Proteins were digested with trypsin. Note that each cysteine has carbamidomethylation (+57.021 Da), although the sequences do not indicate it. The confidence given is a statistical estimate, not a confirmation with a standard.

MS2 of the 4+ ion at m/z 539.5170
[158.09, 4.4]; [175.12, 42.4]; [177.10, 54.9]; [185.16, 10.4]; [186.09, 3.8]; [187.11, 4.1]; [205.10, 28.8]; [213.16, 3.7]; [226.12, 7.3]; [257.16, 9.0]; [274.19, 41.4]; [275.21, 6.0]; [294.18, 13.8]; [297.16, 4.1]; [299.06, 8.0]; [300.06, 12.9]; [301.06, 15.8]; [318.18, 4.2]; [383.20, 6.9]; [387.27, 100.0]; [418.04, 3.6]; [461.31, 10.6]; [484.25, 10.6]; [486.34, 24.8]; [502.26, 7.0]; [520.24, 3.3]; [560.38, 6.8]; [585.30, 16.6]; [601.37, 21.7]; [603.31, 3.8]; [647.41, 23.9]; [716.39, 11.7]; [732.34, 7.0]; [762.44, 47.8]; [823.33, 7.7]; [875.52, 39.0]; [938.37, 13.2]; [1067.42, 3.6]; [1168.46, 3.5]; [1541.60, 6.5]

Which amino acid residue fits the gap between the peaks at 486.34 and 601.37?
Here the gap is 115.03, a match for aspartate (D) with its residue mass of 115.03.

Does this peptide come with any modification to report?
Nope.

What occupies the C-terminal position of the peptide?
Arginine, i.e. R.

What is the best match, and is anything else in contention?
KNASTTECYREVDDVLVR
Estimated probability: 99%

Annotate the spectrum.
y1-NH3 158.09, y1 175.12, VL-CO internal 185.16, NA internal 186.09, VL internal 213.16, b2-NH3 226.12, y2-NH3 257.16, y2 274.19, b3-NH3 297.16, b4-H2O 383.20, y3 387.27, b5-H2O 484.25, y4 486.34, b5 502.26, b6-H2O 585.30, y5 601.37, b6 603.31, y6 716.39
Looks chimeric with: GFLDSVSVKK (2+), giving b2 205.10, y2 275.21, b3 318.18, y4 461.31, b5 520.24, y5 560.38, y6 647.41, y7 762.44, y8 875.52